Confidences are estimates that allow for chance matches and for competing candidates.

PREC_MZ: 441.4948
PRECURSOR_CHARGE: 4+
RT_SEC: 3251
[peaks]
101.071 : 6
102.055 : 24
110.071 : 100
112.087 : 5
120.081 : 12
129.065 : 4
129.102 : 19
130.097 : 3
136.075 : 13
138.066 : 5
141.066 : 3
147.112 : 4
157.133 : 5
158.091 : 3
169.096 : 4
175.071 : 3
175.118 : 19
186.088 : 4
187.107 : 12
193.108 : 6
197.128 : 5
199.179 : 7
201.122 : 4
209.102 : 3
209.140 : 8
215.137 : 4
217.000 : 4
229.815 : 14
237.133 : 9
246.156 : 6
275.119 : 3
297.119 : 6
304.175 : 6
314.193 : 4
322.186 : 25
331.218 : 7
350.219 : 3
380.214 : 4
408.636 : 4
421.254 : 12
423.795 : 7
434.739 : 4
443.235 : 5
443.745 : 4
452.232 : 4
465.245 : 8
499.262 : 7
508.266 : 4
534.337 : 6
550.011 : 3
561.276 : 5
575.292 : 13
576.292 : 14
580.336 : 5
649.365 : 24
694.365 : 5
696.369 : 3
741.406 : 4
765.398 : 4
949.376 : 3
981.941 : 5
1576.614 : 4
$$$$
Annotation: 175.118 = y1 +R | 331.218 = y2 +R | 443.745 = y7++ | 508.266 = y8++ +E | 322.186 = b3 +AIH | 421.254 = b4 +V | 534.337 = b5 +L | 649.365 = b6 +D | 158.091 = y1-NH3 | 314.193 = y2-NH3 | 443.235 = y3-NH3 | 434.739 = y7-H2O++ | 499.262 = y8-H2O++ | 304.175 = b3-H2O | 157.133 = a2 | 186.088 = int(QG) | 209.140 = int(HV-CO) | 237.133 = int(HV) | 350.219 = int(IHV) | 465.245 = int(HVLD) | 101.071 = immonium Q | 102.055 = immonium E | 110.071 = immonium H | 112.087 = immonium R-NH3
ID: AIHVLDVEQGQLERR (prob. 99%)
Monoisotopic mass: 1761.9486 Da
Cleavages seen: 8 of 14
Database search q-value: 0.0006
Protein match: WD repeat-containing protein 55 (WDR55, Q9H6Y2)
Residues: 107-121
Observed mass: 1761.950 Da
Order not fixed by the main ion series: A1-H3, Q9-E13

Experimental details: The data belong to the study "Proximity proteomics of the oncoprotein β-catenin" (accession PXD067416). Sample origin: Homo sapiens. The sample: strain: HEK293T; material: cells, streptavidin pull-down of biotinylated proteins; treatment: biotin; dose: 500 µM biotin; time: 3 h biotin labelling; medium: DMEM with 10% fetal bovine serum. The proteins had been digested by trypsin. Instrument: LTQ Orbitrap Velos (fragmentation by HCD).